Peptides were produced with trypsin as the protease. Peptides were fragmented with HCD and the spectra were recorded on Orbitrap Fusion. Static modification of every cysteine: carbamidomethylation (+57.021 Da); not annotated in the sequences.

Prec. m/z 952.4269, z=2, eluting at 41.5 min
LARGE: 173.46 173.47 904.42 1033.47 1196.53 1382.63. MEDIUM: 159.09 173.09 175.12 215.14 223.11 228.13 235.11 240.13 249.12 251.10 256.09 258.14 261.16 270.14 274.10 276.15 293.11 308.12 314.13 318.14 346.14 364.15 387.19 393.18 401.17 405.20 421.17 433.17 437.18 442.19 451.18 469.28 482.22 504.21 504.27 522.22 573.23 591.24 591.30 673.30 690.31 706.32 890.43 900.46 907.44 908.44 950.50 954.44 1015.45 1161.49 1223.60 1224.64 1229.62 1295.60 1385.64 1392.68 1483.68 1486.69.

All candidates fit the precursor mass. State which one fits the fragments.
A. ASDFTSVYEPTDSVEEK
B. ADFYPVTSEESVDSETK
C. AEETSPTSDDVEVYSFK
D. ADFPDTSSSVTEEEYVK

Select A (ASDFTSVYEPTDSVEEK). Ion types: b and y; matched: 14 for A, 0 for B, 0 for C and 0 for D.

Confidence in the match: 99%
Peak identities:
| m/z | ion |
|---|---|
| 249.12 | int. FT |
| 256.09 | b3-H2O+ |
| 258.14 | y2-H2O+ |
| 274.10 | b3+ |
| 276.15 | y2+ |
| 293.11 | int. YE |
| 314.13 | int. PTD |
| 346.14 | int. DFT-H2O |
| 364.15 | int. DFT |
| 387.19 | y3-H2O+ |
| 393.18 | a4+ |
| 401.17 | int. PTDS |
| 405.20 | y3+ |
| 421.17 | b4+ |
| 451.18 | int. SDFT |
| 504.21 | b5-H2O+ |
| 504.27 | y4+ |
| 522.22 | b5+ |
| 591.24 | b6-H2O+ |
| 591.30 | y5+ |
| 690.31 | b7-H2O+ |
| 706.32 | y6+ |
| 904.42 | y8+ |
| 1015.45 | y9-H2O+ |
| 1033.47 | y9+ |
| 1196.53 | y10+ |
| 1295.60 | y11+ |
| 1382.63 | y12+ |
| 1483.68 | y13+ |